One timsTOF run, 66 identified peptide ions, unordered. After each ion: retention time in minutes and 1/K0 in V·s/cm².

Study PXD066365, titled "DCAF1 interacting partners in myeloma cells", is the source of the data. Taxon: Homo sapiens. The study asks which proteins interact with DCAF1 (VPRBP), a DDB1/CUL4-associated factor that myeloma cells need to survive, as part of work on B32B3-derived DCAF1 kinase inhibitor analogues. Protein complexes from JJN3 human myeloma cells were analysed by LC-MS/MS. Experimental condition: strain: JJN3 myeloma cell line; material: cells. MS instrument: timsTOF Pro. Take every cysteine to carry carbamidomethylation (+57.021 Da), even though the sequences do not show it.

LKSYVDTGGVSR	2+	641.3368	40.1	0.919
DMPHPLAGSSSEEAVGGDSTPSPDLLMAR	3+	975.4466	89.9	1.003
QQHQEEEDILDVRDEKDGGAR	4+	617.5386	46.4	0.865
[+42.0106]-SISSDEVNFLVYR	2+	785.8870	102.8	1.054
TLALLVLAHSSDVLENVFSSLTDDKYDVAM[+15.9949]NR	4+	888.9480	117.3	1.073
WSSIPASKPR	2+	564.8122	37.5	0.896
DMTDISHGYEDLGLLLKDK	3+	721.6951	97.4	0.961
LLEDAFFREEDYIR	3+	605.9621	93.8	0.825
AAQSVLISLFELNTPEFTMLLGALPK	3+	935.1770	119.0	1.178
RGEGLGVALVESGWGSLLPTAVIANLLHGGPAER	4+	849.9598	117.4	1.112
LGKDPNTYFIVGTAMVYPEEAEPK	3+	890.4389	94.9	1.026
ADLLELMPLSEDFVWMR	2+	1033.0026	118.1	1.191
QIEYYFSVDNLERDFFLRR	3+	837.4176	106.4	0.996
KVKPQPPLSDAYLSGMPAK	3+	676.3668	62.6	0.879
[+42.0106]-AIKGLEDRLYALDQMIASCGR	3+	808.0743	105.9	0.951
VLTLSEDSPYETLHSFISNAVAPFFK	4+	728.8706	118.0	0.953
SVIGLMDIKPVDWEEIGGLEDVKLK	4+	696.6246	107.7	0.929
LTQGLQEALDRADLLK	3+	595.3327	89.5	0.860
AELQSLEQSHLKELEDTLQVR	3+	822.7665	91.9	1.018
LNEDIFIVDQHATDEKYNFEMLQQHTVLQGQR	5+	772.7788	94.2	0.991
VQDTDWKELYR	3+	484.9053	61.7	0.770
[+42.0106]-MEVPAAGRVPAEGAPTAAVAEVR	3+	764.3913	86.8	1.062
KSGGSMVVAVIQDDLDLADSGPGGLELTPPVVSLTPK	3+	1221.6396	113.4	1.154
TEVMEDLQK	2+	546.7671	46.8	0.853
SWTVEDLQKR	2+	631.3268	55.5	0.934
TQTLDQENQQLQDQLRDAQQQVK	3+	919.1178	79.4	0.983
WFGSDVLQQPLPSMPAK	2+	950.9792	98.4	1.119
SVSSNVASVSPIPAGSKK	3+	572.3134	49.8	0.871
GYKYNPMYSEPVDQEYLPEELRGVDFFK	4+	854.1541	101.7	1.004
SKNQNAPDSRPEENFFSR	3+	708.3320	47.5	0.869
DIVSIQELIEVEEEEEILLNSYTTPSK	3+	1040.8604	118.8	1.185
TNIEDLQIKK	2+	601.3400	47.4	0.893
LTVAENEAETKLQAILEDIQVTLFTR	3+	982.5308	118.8	1.189
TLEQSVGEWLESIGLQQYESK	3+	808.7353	113.9	1.019
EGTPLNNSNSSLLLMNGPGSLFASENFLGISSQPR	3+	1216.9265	113.2	1.161
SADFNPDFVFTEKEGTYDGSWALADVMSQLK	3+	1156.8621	111.8	1.195
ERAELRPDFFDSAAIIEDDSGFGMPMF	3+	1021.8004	113.8	1.037
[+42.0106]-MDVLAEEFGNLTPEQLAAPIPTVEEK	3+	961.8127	118.8	1.113
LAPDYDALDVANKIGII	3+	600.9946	106.4	0.884
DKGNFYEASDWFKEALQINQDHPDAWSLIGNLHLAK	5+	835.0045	110.3	1.023
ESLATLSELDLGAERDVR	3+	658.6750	87.1	0.913
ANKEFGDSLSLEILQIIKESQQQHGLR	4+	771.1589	103.9	0.980
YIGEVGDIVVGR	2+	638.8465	77.2	0.922
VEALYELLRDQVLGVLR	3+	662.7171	112.5	0.869
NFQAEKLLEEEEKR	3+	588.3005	61.9	0.849
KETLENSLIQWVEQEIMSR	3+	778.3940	115.7	0.905
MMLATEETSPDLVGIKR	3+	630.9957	75.5	0.879
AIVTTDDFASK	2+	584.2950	54.9	0.890
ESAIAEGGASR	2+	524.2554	64.6	0.802
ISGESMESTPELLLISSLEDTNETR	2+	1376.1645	109.7	1.348
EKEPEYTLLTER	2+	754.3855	59.3	0.985
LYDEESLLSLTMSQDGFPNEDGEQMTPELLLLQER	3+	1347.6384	115.1	1.194
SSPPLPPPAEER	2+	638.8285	57.8	0.905
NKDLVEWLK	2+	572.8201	68.5	0.881
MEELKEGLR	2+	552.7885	40.3	0.873
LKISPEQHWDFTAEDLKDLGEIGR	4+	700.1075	94.1	0.931
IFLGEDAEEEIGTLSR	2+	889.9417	95.1	1.082
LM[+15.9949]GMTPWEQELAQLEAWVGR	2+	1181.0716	117.4	1.255
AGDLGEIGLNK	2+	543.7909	57.9	0.860
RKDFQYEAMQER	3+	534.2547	39.1	0.828
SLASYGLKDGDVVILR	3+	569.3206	82.4	0.862
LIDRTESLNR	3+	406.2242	37.1	0.728
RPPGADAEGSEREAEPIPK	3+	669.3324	39.3	0.904
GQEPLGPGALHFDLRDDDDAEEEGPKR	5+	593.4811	75.8	0.857
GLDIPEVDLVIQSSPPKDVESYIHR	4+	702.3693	100.4	0.912
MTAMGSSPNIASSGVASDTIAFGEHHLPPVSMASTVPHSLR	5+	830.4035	95.6	1.057